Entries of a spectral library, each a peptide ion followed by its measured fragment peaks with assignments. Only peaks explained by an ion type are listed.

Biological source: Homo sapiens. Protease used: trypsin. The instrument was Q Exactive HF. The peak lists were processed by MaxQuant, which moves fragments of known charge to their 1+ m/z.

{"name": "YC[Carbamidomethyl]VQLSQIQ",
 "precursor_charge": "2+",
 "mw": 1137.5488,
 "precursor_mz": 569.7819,
 "Mz": [101.071, 129.066, 130.050, 136.076, 147.076, 242.150, 260.160, 311.171, 324.101, 329.182, 341.218, 370.208, 388.164, 423.169, 501.249, 551.229, 636.318, 664.312, 733.334, 861.394],
 "int": [16, 4, 55, 15, 100, 9, 31, 5, 24, 11, 3, 3, 10, 9, 4, 18, 3, 10, 5, 4],
 "ion": ["immonium Q", "y1-H2O", "y1-NH3", "immonium Y", "y1", "y2-H2O", "y2", "QLS-H2O internal", "b2", "QLS internal", "VQL internal", "y3-H2O", "C[Carbamidomethyl]VQ internal", "b3", "C[Carbamidomethyl]VQL internal", "b4", "a5", "b5", "b6-H2O", "b7-H2O"]}
Estimated confidence: high